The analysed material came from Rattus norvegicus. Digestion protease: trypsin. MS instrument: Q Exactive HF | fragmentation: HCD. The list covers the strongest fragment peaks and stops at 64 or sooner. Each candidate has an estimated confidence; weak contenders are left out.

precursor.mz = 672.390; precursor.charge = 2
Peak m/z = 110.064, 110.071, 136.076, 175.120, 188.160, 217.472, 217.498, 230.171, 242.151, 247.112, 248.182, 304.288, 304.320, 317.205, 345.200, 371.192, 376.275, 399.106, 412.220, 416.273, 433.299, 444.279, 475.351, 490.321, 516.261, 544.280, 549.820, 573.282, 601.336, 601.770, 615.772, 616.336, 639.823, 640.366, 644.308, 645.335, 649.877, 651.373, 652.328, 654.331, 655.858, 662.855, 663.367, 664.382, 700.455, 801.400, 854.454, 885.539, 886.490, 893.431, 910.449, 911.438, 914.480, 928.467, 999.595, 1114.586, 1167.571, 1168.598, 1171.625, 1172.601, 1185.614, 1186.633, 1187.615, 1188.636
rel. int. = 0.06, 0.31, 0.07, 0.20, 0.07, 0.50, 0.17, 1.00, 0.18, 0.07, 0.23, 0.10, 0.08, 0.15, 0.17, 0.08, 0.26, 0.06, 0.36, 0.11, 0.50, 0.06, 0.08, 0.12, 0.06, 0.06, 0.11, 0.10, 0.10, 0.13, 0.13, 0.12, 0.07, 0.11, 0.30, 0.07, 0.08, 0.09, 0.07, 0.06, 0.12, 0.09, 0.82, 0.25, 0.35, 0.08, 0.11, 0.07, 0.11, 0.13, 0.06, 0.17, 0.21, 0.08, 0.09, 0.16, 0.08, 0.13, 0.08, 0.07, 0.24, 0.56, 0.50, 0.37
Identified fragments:
y1+	376.275
y2+	490.321
y4+	700.455
y7+	885.539
y8+	999.595
b1+	345.200
b3+	516.261
b4+	573.282
b5+	644.308
b7+	854.454
a1+	317.205
intact tag	230.171
Best match: (+229.16)-DNGGAPINK(+229.16) (almost certain)
Monoisotopic mass: 1342.7611 Da | Backbone bonds with an ion: 7 of 8 | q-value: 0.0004 | Species: Rattus norvegicus | Residues whose order the peaks leave open: P6-I7